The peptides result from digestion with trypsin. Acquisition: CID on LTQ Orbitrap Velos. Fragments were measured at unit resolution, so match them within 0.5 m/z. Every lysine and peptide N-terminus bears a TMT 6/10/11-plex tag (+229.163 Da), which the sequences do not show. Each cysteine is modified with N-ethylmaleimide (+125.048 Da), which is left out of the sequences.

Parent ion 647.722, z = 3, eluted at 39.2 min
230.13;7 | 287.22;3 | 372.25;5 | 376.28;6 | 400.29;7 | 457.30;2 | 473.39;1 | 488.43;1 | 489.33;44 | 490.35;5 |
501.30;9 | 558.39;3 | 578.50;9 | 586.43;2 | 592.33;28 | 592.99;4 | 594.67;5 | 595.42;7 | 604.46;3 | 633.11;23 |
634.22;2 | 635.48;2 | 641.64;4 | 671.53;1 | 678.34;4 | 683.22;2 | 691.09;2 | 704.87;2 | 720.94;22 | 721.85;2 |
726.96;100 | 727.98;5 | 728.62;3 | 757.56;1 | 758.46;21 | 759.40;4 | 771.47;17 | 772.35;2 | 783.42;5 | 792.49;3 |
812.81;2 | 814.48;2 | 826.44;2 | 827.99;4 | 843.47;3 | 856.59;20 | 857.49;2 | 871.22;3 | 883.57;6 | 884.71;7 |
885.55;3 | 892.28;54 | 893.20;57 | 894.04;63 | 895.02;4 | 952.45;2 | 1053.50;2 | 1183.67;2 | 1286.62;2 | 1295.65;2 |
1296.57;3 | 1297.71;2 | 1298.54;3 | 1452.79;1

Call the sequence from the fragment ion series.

The uncharged mass of the precursor at m/z 647.722 (3+) is 1940.144 Da.

y series, read from the C-terminus, beginning at water plus a proton (19.018):
y1 376.28: +357.26 = K(+229.16)
y2 489.33: +113.05 = L/I
y3 604.46: +115.13 = D
y5 758.46: +154.00 = a mass that would fit G + P
End of the y ladder to MH+: 1182.69 = a gap of unknown composition

b series (read from the N-terminus; start 1.007, a proton):
b1 287.22: +286.21 = G with the terminal +229.16
b2 400.29: +113.07 = L/I
b3 501.30: +101.01 = T
b5 826.44: +325.14 = a mass that would fit C(+125.05) + P
b6 1183.67: +357.23 = K(+229.16)
b? 1452.79: +269.12 = a mass that would fit L/I + R
From the final b ion to the full peptide (MH+, water subtracted): 470.35 = a mass that would fit K(+229.16) + L/I

Together the steps give GLT{325.14}K{154.00}DLK, with each open stretch written as its mass. L = Leu or Ile.

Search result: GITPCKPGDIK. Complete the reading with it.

- PC(nem): calculated 325.110, observed 325.14
- PG: calculated 154.074, observed 154.00
The peptide's calculated mass is 1940.137 Da.

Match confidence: near certain
Fragment ions: 287.22 (b1); 372.25 (a2); 376.28 (y1); 400.29 (b2); 489.33 (y2); 490.35 (y2 iso1); 501.30 (b3); 558.39 (y6++); 592.33 (b6++); 604.46 (y3); 720.94 (y8++); 726.96 (b9++); 758.46 (y5); 759.40 (y5 iso1); 771.47 (y9++); 783.42 (b10++); 826.44 (b5); 827.99 (y10++); 1183.67 (b6); 1452.79 (b9)